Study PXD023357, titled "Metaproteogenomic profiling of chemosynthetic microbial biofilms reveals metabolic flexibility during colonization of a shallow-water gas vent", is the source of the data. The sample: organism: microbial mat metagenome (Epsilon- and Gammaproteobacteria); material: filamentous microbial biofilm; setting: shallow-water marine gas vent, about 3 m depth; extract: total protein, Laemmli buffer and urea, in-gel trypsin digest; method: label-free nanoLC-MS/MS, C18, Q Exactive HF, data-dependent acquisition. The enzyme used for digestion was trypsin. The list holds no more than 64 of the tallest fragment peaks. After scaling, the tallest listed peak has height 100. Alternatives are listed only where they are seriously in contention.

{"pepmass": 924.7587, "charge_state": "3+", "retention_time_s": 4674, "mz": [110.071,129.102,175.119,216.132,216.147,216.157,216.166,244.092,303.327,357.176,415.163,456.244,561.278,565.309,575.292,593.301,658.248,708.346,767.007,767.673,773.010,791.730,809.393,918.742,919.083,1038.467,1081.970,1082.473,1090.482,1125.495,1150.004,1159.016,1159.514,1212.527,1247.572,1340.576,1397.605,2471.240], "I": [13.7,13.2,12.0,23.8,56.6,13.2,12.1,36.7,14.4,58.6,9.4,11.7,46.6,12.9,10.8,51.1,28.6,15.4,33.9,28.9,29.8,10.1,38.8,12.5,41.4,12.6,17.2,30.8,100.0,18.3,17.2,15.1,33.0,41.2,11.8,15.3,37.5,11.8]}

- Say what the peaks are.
  110.07 imm(H), 175.12 y1, 244.09 b2, 357.18 b3, 456.24 b4, 561.28 y5, 565.31 a5, 575.29 b5-H2O, 593.30 b5, 708.35 y6, 809.39 y7, 919.08 precursor-NH3+++, 1038.47 y9, 1081.97 y20-NH3++, 1082.47 y20-NH3++ isotope, 1090.48 y20++, 1125.50 y10, 1150.00 y21-H2O++, 1159.02 y21++, 1159.51 y21++ isotope, 1212.53 y11, 1247.57 b11, 1340.58 y12, 1397.61 y13

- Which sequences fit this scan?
  1. ENLVHPNDDVNKGQSSNDTFPTGMR (prob. 0.99)

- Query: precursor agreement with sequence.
  The theoretical value, m/z 924.7596, yields a relative error of -1.0 ppm.

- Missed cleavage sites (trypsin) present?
  Yes, 1: after K12.

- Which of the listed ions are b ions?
  b2, b3, b4, b5 and b11.

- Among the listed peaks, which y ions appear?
  y1, y5, y6, y7, y9, y10, y11, y12, y13, y20 and y21.